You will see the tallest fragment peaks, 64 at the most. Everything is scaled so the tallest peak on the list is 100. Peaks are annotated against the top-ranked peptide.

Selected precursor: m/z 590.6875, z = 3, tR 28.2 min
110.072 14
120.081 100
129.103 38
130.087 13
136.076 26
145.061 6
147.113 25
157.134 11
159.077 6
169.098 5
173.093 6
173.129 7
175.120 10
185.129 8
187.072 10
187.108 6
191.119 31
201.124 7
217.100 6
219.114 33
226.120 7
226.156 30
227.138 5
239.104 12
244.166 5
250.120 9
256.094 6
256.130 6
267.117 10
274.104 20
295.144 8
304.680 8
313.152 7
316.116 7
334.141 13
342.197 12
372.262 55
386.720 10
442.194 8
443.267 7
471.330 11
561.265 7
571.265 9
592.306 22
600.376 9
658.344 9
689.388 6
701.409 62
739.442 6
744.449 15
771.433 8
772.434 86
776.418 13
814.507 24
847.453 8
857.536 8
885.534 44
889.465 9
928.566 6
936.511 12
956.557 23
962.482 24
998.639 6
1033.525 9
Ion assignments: y1 +K = 147.113 | y3 +PK = 372.262 | y4 +V = 471.330 | y5 +E = 600.376 | y7 +LT = 814.507 | b8 = 772.434 | b8^2 = 386.720 | b9^2 +L = 443.267 | b10 +A = 956.557 | y1-H2O = 129.103 | y1-NH3 = 130.087 | b7-H2O^2 = 342.197 | a10 = 928.566 | prec^2 = 885.534
Putative peptide: RIVSSTGALALTEVPKK (confident, 98%)
PTMs: none | Elemental formula: C78H140N22O24 | Calculated monoisotopic mass: 1769.0411 Da | Explained intensity: 34% | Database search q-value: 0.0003 | Neutral mass: 1769.041 Da | Stretches of unproven order: R1-A8, L11-T12, P15-K16
Looks chimeric with: FADASVQSDIK/2 at m/z 590.80, with b2 = 219.114 | b3 = 334.141 | y6 = 689.388 | y7 = 776.418 | y8 = 847.453 | y9 = 962.482 | y10 = 1033.525

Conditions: The digestion used trypsin. MS2 fragmentation method: HCD.